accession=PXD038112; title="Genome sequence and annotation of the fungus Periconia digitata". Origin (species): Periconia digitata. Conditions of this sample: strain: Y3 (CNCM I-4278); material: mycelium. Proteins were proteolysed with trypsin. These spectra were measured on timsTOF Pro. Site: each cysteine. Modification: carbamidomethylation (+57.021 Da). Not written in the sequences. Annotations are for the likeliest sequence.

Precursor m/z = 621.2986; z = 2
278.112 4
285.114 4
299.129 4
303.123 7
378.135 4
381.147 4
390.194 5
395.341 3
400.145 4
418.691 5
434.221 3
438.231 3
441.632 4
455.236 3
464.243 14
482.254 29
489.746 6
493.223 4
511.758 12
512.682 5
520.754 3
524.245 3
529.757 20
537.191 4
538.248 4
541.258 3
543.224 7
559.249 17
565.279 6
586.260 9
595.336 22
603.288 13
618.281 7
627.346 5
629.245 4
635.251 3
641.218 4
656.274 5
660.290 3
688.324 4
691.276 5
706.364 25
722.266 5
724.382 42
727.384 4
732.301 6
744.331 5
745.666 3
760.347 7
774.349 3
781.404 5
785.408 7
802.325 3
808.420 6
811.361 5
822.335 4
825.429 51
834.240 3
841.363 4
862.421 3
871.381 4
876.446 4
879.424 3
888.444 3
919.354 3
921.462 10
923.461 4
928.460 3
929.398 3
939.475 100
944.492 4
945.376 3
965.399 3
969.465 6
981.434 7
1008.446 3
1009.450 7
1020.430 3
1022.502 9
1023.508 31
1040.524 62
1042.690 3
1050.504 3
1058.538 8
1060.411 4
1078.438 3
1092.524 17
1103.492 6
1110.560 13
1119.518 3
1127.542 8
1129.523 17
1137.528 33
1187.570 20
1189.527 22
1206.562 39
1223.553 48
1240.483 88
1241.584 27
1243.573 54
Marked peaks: y4 482.254, y5 595.336, y6 724.382, y7 825.429, y8 939.475, y9 1040.524, y9(2+) 520.754, y10 1127.542, b3 303.123, b7 760.347, b9 1008.446, y4-18 464.243, y6-18 706.364, y7-17 808.420, y8-18 921.462, y9-18 1022.502, y9-17 1023.508, y9-18(2+) 511.758, b3-18 285.114, b4-17 400.145, b6-18 629.245, parent 1241.584
Possible peptides: {"NSTNTEIFTSK": 0.99}
PTMs: none
Molecular formula: C52H84N14O21
Monoisotopic mass: 1240.5935 Da
Protein: Adenylyl cyclase-associated protein (PDIGIT_LOCUS4332, A0A9W4UAR5)
Residues: 470-480
Observed mass: 1240.583 Da
Order not fixed by the main ion series: F8-T9, S10-K11